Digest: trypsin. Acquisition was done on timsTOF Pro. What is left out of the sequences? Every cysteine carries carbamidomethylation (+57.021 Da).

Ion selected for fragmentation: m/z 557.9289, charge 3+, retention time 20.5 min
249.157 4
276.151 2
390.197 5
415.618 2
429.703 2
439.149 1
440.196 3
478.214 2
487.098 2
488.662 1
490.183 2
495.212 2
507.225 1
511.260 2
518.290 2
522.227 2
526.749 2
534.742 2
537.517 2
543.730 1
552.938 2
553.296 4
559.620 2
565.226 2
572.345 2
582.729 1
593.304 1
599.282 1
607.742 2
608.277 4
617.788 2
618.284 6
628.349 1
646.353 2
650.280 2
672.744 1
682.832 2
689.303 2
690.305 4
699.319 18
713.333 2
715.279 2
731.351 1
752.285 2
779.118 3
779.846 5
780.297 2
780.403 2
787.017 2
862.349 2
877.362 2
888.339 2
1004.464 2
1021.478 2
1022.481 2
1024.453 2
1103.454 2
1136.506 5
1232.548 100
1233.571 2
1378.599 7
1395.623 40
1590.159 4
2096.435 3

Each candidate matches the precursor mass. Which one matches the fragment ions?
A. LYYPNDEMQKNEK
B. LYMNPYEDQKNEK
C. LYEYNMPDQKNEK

(A)
Number of matched b and y ions: 8 for A, 6 for B and 6 for C.

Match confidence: 0.99
Identified fragments: 249.157 a2, 276.151 y2, 390.197 y3, 518.290 y4, 608.277 y10-NH3²⁺, 628.349 y5-H2O, 646.353 y5, 689.303 y11-H2O²⁺, 690.305 b11-NH3²⁺, 779.846 y12²⁺, 877.362 b7-H2O, 1021.478 y8, 1022.481 y8 13C, 1232.548 y10, 1378.599 b11-H2O, 1395.623 y11